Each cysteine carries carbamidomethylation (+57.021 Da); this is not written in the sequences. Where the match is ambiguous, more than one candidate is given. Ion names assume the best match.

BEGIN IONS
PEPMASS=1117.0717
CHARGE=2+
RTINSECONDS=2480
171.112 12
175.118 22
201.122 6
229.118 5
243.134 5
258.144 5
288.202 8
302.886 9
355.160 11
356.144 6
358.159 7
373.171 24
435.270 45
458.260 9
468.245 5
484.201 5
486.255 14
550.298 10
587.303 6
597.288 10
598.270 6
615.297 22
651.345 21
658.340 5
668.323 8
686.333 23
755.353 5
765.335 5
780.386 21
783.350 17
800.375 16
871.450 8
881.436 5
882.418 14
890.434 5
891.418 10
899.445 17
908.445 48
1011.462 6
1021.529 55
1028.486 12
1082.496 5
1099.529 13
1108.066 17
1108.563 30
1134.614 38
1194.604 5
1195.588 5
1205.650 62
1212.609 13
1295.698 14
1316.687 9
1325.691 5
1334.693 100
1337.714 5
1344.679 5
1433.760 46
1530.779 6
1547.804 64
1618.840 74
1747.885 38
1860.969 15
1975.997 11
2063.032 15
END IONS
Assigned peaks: 171.112 b1+ | 175.118 y1+ | 201.122 internal-DL-CO | 229.118 internal-DL | 243.134 internal-LE | 258.144 b2+ | 288.202 y2+ | 355.160 b3-H2O+ | 356.144 b3-NH3+ | 358.159 internal-DLE | 373.171 b3+ | 435.270 y3+ | 458.260 a4+ | 468.245 b4-H2O+ | 486.255 b4+ | 550.298 y4+ | 587.303 a5+ | 597.288 b5-H2O+ | 598.270 b5-NH3+ | 615.297 b5+ | 651.345 y5+ | 658.340 a6+ | 668.323 b6-H2O+ | 686.333 b6+ | 780.386 y6+ | 783.350 b7-NH3+ | 800.375 b7+ | 871.450 a8+ | 881.436 b8-H2O+ | 882.418 b8-NH3+ | 890.434 y7-H2O+ | 891.418 y7-NH3+ | 899.445 b8+ | 908.445 y7+ | 1011.462 b9-NH3+ | 1021.529 y8+ | 1028.486 b9+ | 1082.496 b10-NH3+ | 1099.529 b10+ | 1108.066 prec-H2O++ | 1108.563 prec-NH3++ | 1134.614 y9+ | 1194.604 b11-H2O+ | 1195.588 b11-NH3+ | 1205.650 y10+ | 1212.609 b11+ | 1316.687 y11-H2O+ | 1325.691 b12+ | 1334.693 y11+ | 1433.760 y12+ | 1530.779 y13-NH3+ | 1547.804 y13+ | 1618.840 y14+ | 1747.885 y15+ | 1860.969 y16+ | 1975.997 y17+ | 2063.032 y18+
Peptide: (+42.01)-KSDLEANVEALIQETDFLR [90%]
Modified residues: acetylation on the N-terminus; Theoretical neutral mass: 2232.1274 Da; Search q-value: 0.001; Measured neutral mass: 2232.129 Da; Stretches of unproven order: none

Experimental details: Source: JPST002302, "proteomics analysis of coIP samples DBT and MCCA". The sample analysed here came from Mus musculus. The sample: genotype: wild type; treatment: anti-MCCA antibody pull-down. The protease here was trypsin. The peptide ions were fragmented by HCD; the mass spectrometer was Q Exactive.